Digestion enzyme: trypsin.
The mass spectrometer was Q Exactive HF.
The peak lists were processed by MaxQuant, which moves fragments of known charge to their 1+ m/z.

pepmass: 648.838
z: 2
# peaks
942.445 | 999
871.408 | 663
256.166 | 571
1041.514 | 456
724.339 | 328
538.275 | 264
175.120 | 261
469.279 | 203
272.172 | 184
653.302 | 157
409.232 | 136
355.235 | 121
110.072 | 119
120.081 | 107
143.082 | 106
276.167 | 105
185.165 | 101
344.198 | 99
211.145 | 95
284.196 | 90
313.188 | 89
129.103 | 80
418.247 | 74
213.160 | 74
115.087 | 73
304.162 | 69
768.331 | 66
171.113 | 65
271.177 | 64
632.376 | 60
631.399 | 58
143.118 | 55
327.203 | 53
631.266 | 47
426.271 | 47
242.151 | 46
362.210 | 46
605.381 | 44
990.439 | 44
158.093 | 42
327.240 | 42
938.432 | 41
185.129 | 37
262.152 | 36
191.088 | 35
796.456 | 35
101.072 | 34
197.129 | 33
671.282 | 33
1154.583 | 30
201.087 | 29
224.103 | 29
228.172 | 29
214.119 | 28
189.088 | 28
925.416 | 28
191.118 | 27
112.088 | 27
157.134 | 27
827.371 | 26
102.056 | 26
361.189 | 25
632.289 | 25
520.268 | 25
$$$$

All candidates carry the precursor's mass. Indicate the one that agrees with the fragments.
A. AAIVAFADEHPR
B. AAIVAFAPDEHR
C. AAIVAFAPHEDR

A

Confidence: 0.99
Identified fragments:
m/z 102.06: E immonium
m/z 110.07: H immonium
m/z 112.09: R-17 immonium
m/z 115.09: a(2)
m/z 120.08: F immonium
m/z 143.08: b(2)
m/z 143.12: internal VA-28
m/z 157.13: internal AI-28
m/z 158.09: y(1)-17
m/z 171.11: internal VA
m/z 175.12: y(1)
m/z 185.13: internal AI
m/z 185.17: internal IV-28
m/z 213.16: internal IV
m/z 228.17: a(3)
m/z 256.17: b(3)
m/z 272.17: y(2)
m/z 284.20: internal AIV
m/z 327.24: a(4)
m/z 355.24: b(4)
m/z 409.23: y(3)
m/z 426.27: b(5)
m/z 520.27: y(4)-18
m/z 538.28: y(4)
m/z 653.30: y(5)
m/z 724.34: y(6)
m/z 871.41: y(7)
m/z 925.42: y(8)-17
m/z 942.45: y(8)
m/z 1041.51: y(9)